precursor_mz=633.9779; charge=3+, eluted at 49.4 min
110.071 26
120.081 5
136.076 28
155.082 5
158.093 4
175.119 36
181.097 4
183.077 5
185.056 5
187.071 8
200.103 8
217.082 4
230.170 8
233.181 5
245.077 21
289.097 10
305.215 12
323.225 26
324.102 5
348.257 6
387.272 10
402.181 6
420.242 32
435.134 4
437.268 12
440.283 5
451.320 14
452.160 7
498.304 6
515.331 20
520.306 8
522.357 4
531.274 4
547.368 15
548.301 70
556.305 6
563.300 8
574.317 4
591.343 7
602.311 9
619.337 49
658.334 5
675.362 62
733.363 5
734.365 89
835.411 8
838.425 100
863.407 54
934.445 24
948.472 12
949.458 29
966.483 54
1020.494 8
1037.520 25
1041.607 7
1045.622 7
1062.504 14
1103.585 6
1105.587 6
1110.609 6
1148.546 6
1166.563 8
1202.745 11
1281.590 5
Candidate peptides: {"(tmtpro)-DQADEAQYC(cam)QLVR": 0.99}
PTMs: a TMTpro tag on the N-terminus and carbamidomethylation on C9; Monoisotopic mass: 1898.9117 Da; Explained intensity: 79%; Species: Rattus norvegicus; Measured neutral mass: 1898.912 Da
Ion assignments:
mz,ion
175.12,y1
387.27,y3
515.33,y4
675.36,y5
838.43,y6
966.48,y7
1037.52,y8
1166.56,y9
1281.59,y10
420.24,b1
548.30,b2
619.34,b3
734.37,b4
863.41,b5
934.45,b6
1062.50,b7
158.09,y1-NH3
498.30,y4-NH3
658.33,y5-NH3
949.46,y7-NH3
1020.49,y8-NH3
1148.55,y9-H2O
531.27,b2-NH3
602.31,b3-NH3
520.31,a2
591.34,a3
835.41,a5
187.07,internal-AD
200.10,internal-QA
217.08,internal-DE-CO
245.08,internal-DE
289.10,internal-C(cam)Q
324.10,internal-YC(cam)
402.18,internal-C(cam)QL
452.16,internal-QYC(cam)
136.08,Imm-Y
305.22,tag ion

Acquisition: Sample origin: Rattus norvegicus. Recorded for this sample: material: hippocampus; time: aged (70 weeks old at start); tmt mix: ethanol gavage and water gavage rats; fraction: 9. Enzymatic digestion was performed using trypsin. Instrument: Q Exactive HF.